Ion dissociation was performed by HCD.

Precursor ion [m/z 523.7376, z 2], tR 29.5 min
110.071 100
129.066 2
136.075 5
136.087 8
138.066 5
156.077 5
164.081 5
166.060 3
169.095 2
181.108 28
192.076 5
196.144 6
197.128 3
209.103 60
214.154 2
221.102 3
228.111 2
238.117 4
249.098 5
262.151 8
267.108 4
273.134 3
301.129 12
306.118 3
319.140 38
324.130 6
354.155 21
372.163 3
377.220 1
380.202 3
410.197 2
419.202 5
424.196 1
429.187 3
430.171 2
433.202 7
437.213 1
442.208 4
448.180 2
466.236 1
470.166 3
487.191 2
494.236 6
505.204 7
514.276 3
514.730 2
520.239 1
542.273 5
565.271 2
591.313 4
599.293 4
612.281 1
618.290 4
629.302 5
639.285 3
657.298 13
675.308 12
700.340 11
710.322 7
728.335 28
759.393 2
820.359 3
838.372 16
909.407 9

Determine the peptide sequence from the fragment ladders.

The 2+ precursor at m/z 523.7376 corresponds to a neutral mass of 1045.461 Da.

In the y series, reading runs from the C-terminus and begins at water plus a proton (19.018):
y2 319.140: +300.122 = possibly H + Y, or N + W
y3 448.180: +129.040 = E
y4 505.204: +57.024 = G
y5 618.290: +113.086 = L/I
y6 675.308: +57.018 = G
y7 838.372: +163.064 = Y
y8 909.407: +71.035 = A
From the end of the y ladder to the whole peptide (MH+): 137.06 = H

b ladder, read from the N-terminal end, beginning with a proton (1.007):
b2 209.103: +208.096 = possibly A + H
b3 372.163: +163.060 = Y
b4 429.187: +57.024 = G
b5 542.273: +113.086 = L/I
b6 599.293: +57.020 = G
b7 728.335: +129.042 = E
Subtracting water and the last b ion from MH+: 300.12 = possibly H + Y, or N + W

Together the steps give HAYGLGE(300.122 Da), with each open stretch written as its mass. Mass does not tell L from I, so L stands for either.

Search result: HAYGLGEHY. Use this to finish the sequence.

300.122 = HY (calculated 300.122)
The peptide's calculated mass is 1045.462 Da.

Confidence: very strong, 99%
Fragment annotation: [(110.07, "imm(H)"), (209.10, "b2"), (319.14, "y2"), (181.11, "a2"), (728.34, "b7"), (354.16, "b3-H2O"), (838.37, "y7"), (657.30, "y6-H2O"), (301.13, "y2-H2O"), (675.31, "y6"), (700.34, "a7"), (909.41, "y8"), (505.20, "y4"), (710.32, "b7-H2O"), (433.20, "b8^2"), (324.13, "int. GEH"), (542.27, "b5"), (136.08, "imm(Y)"), (249.10, "int. EH-H2O"), (599.29, "b6"), (267.11, "int. EH"), (618.29, "y5"), (306.12, "int. GEH-H2O"), (820.36, "y7-H2O"), (372.16, "b3"), (429.19, "b4"), (514.28, "a5"), (487.19, "y4-H2O"), (514.73, "p-H2O^2"), (448.18, "y3"), (430.17, "y3-H2O"), (437.21, "int. LGEH"), (424.20, "b8-H2O^2")]